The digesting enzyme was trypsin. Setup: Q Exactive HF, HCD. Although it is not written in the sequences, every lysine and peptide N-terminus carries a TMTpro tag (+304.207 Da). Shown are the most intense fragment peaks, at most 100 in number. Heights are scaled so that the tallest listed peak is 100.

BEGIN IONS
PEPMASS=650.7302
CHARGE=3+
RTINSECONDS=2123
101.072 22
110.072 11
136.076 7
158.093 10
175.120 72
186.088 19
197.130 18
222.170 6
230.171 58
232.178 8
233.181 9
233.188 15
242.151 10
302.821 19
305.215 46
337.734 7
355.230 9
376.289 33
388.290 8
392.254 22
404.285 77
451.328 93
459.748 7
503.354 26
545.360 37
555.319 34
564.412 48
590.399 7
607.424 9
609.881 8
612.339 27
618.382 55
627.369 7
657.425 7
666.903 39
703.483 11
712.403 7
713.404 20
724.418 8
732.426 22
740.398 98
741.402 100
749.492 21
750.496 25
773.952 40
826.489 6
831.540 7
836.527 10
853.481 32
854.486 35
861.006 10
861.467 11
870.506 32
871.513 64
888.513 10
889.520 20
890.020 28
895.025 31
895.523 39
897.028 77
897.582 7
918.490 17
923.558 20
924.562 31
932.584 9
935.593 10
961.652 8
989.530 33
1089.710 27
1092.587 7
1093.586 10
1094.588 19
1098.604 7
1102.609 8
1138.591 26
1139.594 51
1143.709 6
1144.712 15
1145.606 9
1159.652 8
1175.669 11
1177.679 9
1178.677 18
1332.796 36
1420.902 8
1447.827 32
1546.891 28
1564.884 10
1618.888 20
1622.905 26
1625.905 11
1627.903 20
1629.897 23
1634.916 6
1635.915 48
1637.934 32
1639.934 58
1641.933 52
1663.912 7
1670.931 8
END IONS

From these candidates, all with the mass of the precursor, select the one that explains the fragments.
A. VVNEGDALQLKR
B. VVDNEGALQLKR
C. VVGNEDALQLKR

Choose B, VVDNEGALQLKR. The b and y ions that match come to 13 for A, 20 for B and 13 for C.

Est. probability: 99%
Fragment annotation: 404.29 b1 | 175.12 y1 | 618.38 b3 | 305.22 tag ion | 773.95 y11 2+ | 666.90 y9 2+ | 545.36 y7 2+ | 1332.80 y9 | 376.29 a1 | 989.53 b7 | 1447.83 y10 | 1546.89 y11 | 1089.71 y7 | 503.35 b2 | 732.43 b4 | 101.07 Imm-Q | 918.49 b6 | 703.48 y3-NH3 | 861.47 b5 | 242.15 internal GAL | 158.09 y1-NH3 | 607.42 y2 | 609.88 y8 2+ | 961.65 y5 | 1102.61 b8 | 724.42 y10 2+ | 831.54 y4-NH3 | 590.40 y2-NH3